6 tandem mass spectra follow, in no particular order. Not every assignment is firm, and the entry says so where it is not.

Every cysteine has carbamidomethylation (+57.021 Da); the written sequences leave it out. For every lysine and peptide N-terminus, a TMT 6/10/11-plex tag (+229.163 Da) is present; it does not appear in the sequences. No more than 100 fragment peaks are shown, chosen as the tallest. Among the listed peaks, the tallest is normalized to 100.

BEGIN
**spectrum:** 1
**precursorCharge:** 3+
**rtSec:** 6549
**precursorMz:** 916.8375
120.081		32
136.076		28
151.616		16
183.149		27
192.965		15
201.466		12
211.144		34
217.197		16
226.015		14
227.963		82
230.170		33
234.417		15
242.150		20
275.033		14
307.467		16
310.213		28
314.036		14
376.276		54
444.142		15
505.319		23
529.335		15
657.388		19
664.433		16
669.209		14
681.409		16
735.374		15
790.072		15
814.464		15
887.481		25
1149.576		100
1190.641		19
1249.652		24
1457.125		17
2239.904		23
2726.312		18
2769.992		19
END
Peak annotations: 376.276 y1 | 505.319 y2 | 735.374 y4 | 1190.641 y8 | 529.335 b2 | 657.388 b3 | 887.481 b5 | 1149.576 b7 | 310.213 internal VPL | 120.081 immonium F | 230.170 tag ion
Assignment: WLQETFDVPLVIQLTDDEK as its M+1 isotope (prob. 90%)
Mods: only the fixed ones
Elemental formula: C121[13C]8H201N25[15N]2O38
Theoretical neutral mass: 2746.4835 Da
Cleavages seen: 8 of 18
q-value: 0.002
Protein: Tryptophan--tRNA ligase, cytoplasmic (TrpRS, Q0KI98)
Stretches of unproven order: W1-L2, E4-T5, F6-D7, V8-V11, I12-T15

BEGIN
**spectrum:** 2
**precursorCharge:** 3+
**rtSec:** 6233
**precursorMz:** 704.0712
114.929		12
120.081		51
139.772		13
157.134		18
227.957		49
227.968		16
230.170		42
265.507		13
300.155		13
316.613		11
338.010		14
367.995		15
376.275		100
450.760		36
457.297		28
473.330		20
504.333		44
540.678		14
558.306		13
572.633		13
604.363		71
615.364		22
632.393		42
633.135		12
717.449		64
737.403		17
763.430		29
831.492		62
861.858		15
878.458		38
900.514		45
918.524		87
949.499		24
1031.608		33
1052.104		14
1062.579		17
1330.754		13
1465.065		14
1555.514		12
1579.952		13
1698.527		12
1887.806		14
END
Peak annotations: 376.275 y1 | 504.333 y2 | 632.393 y3 | 457.297 b2 | 604.363 b3 | 717.449 b4 | 831.492 b5 | 918.524 b6 | 1031.608 b7 | 1330.754 b10 | 615.364 y3-NH3 | 900.514 b6-H2O | 300.155 internal IAD | 120.081 immonium F | 230.170 tag ion
Assignment: INFLNSIIADM[+15.9949]QQK as its M+1 isotope (prob. 90%)
Mods: oxidation on M11
Elemental formula: C88[13C]8H159N21[15N]2O27S
Theoretical neutral mass: 2108.1706 Da
Cleavages seen: 10 of 13
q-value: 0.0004
Protein: Restin homolog (CLIP-190, Q9VJE5)
Stretches of unproven order: I1-N2, I8-D10

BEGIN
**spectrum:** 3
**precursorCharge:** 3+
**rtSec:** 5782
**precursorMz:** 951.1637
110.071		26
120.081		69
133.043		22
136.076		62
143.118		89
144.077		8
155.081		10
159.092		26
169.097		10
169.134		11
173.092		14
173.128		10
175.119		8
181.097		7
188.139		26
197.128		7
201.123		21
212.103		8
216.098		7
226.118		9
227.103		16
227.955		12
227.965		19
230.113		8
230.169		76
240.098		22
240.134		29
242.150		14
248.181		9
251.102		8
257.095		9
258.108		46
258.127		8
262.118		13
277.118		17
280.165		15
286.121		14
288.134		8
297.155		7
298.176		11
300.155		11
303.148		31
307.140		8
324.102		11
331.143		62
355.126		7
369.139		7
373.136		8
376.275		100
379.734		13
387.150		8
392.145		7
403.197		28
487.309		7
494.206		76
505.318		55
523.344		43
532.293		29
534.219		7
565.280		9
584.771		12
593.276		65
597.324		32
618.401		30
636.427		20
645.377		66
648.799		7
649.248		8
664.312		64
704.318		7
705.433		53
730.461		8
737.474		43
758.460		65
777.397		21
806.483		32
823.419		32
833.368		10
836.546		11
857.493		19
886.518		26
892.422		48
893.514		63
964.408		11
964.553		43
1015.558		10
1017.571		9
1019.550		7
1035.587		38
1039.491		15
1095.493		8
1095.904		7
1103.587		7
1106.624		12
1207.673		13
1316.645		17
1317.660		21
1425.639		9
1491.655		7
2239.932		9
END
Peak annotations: 376.275 y1 | 523.344 y2 | 636.427 y3 | 737.474 y4 | 836.546 y5 | 532.293 b3 | 645.377 b4 | 758.460 b5 | 886.518 b6 | 1015.558 b7 | 1316.645 b10 | 730.461 a5 | 355.126 internal QED-H2O | 373.136 internal QED | 120.081 immonium F | 133.043 immonium C(cam) | 136.076 immonium Y | 230.169 tag ion | 1317.660 b10 isotope
Assignment: SSQLIQEDADYCLFNVTLFK as its M+2 isotope (prob. 70%); else SSQLIQEDADYCLFN[+0.9840]VTLFK as its M+1 isotope (prob. 30%)
Deamidation and a 13C precursor both add about 1 Da.
Protein: V-type proton ATPase subunit C (Vha44, Q9V7N5)

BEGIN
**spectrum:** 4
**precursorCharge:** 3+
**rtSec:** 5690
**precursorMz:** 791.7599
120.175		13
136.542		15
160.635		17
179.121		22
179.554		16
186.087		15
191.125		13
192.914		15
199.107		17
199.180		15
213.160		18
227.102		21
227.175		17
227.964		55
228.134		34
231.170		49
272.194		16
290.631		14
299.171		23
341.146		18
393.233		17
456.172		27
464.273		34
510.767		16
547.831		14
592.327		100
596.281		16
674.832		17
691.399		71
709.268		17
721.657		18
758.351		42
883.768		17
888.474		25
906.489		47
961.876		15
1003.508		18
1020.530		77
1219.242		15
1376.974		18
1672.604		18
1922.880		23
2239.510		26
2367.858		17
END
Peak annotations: 231.170 y2 | 393.233 b1 | 464.273 b2 | 592.327 b3 | 691.399 b4 | 906.489 b6 | 1020.530 b7 | 213.160 y2-H2O | 888.474 b6-H2O | 1003.508 b7-NH3 | 299.171 internal AQV | 341.146 internal NPE | 456.172 internal PEND
Assignment: YAQVTNNPENDGVINAVLLV as its M+1 isotope (prob. 85%)
Mods: only the fixed ones
Elemental formula: C102[13C]4H171N26[15N]O34
Theoretical neutral mass: 2371.2586 Da
Cleavages seen: 7 of 19
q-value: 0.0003
Protein: Ribosome biogenesis protein NSA2 homolog (Ip259, O76994)
Stretches of unproven order: T5-N6, P8-L18, L19-V20

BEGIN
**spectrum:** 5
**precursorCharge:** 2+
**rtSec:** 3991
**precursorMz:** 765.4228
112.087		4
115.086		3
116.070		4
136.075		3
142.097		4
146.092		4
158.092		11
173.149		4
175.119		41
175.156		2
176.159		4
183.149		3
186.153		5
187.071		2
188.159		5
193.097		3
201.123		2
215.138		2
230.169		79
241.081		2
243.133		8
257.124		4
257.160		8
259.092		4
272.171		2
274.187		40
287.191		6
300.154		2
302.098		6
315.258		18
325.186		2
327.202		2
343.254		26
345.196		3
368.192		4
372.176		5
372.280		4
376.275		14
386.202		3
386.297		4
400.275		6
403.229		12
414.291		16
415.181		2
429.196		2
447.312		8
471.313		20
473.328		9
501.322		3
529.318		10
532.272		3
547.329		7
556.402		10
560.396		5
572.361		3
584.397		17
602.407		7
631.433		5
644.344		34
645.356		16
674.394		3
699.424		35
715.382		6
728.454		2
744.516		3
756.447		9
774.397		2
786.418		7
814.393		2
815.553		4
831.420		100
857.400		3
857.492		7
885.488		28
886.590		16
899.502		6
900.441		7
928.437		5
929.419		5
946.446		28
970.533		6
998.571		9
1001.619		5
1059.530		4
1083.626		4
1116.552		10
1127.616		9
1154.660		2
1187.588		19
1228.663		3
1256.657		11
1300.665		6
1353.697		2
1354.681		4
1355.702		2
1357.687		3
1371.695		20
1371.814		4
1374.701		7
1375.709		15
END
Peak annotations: 175.119 y1 | 274.187 y2 | 403.229 y3 | 532.272 y4 | 645.356 y5 | 774.397 y6 | 831.420 y7 | 946.446 y8 | 1059.530 y9 | 1116.552 y10 | 1187.588 y11 | 343.254 b1 | 414.291 b2 | 471.313 b3 | 584.397 b4 | 699.424 b5 | 756.447 b6 | 885.488 b7 | 998.571 b8 | 1127.616 b9 | 1256.657 b10 | 158.092 y1-NH3 | 257.160 y2-NH3 | 386.202 y3-NH3 | 814.393 y7-NH3 | 928.437 y8-H2O | 929.419 y8-NH3 | 315.258 a1 | 386.297 a2 | 556.402 a4 | 728.454 a6 | 857.492 a7 | 1228.663 a10 | 187.071 internal GE | 215.138 internal EL-CO | 241.081 internal EE-H2O | 243.133 internal EL | 259.092 internal EE | 300.154 internal GEL | 302.098 internal N[+0.9840]GE | 372.176 internal ELE | 415.181 internal LN[+0.9840]GE | 429.196 internal GELE | 112.087 immonium R-NH3 | 230.169 tag ion
Assignment: LAGLN[+0.9840]GELEEVR (prob. 99%)
Mods: deamidation on N5
Elemental formula: C63[13C]4H113N16[15N]O23
Theoretical neutral mass: 1528.8300 Da
Cleavages seen: 11 of 11
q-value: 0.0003
Protein: Paramyosin, long form (Prm, P35415)
Stretches of unproven order: none

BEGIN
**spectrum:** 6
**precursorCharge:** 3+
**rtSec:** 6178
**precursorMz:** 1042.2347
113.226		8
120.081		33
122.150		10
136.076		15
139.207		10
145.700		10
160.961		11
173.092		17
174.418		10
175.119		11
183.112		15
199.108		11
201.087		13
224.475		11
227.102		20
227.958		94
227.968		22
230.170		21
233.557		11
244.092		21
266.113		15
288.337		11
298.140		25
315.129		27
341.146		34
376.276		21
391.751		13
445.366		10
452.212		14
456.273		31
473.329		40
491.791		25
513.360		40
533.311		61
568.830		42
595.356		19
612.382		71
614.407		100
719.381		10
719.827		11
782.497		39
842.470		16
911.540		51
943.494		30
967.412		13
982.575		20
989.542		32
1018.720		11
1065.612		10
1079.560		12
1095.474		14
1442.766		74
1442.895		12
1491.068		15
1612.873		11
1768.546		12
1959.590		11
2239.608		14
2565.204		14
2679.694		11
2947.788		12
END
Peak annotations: 175.119 y1 | 612.382 y5 | 842.470 y7 | 989.542 y8 | 1442.766 y12 | 1612.873 y14 | 513.360 b3 | 614.407 b4 | 782.497 b6 | 911.540 b7 | 982.575 b8 | 595.356 y5-NH3 | 1065.612 b9-H2O | 298.140 internal PAE | 341.146 internal PEN | 120.081 immonium F | 230.170 tag ion
Assignment: AVITPAEATAEVEGLPENIFTEPLNLR as its M+1 isotope (prob. 90%)
Mods: only the fixed ones
Elemental formula: C137[13C]4H228N33[15N]O45
Theoretical neutral mass: 3122.6702 Da
Cleavages seen: 11 of 26
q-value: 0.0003
Protein: Dynactin subunit 4 (DCTN4-p62, Q7K130)
Stretches of unproven order: A1-I3, P5-A6, T9-E13, G14-L15, P16-I19, T21-E22, P23-L26

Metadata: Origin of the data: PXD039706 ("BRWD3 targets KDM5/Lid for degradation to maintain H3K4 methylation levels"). The sample under study is from Drosophila melanogaster. Peptides were generated by digestion with trypsin. Setup: Orbitrap Fusion, HCD.